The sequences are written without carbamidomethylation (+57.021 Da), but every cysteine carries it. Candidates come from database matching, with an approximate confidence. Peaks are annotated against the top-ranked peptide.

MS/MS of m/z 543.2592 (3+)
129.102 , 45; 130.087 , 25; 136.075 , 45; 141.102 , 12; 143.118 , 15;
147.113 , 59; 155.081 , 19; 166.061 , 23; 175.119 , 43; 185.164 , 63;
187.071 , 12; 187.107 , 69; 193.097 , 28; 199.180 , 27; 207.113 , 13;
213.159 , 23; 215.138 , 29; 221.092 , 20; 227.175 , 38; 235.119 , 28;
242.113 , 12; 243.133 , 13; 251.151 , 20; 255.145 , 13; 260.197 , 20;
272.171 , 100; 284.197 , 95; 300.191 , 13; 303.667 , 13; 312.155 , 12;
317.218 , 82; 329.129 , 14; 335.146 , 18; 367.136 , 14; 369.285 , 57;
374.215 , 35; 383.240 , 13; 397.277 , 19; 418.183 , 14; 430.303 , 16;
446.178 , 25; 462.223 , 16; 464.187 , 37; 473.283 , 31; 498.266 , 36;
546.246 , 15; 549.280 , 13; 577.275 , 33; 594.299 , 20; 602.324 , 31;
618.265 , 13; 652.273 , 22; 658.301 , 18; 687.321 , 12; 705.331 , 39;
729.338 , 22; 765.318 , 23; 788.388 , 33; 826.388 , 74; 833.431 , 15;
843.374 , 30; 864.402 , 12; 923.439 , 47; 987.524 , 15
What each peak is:
m/z 175.12: y1
m/z 235.12: b2
m/z 255.15: y2-NH3
m/z 272.17: y2
m/z 329.13: internal PAC
m/z 367.14: internal HGGD
m/z 446.18: b5-H2O
m/z 462.22: y8 2+
m/z 464.19: b5
m/z 498.27: y4
m/z 549.28: a6
m/z 577.28: b6
m/z 652.27: internal PPACPE
m/z 658.30: y5
m/z 687.32: b7-H2O
m/z 705.33: b7
m/z 729.34: y6
m/z 826.39: y7
m/z 923.44: y8
Candidate: PHGGDLQPPACPEPR (prob. 0.99)
Modified residues: only the fixed ones
Molecular formula: C69H106N22O22S
Mass error: -0.9 ppm
Bonds covered: 10 of 14
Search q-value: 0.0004
From protein: 4-hydroxybenzoate polyprenyltransferase, mitochondrial (COQ2, Q96H96)
Position in protein: 38-52

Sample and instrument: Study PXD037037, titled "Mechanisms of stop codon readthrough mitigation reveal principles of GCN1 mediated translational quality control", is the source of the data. Species listed for the study: Caenorhabditis elegans and Homo sapiens. The proteins underwent trypsin digestion. These are HCD spectra acquired on Q Exactive HF.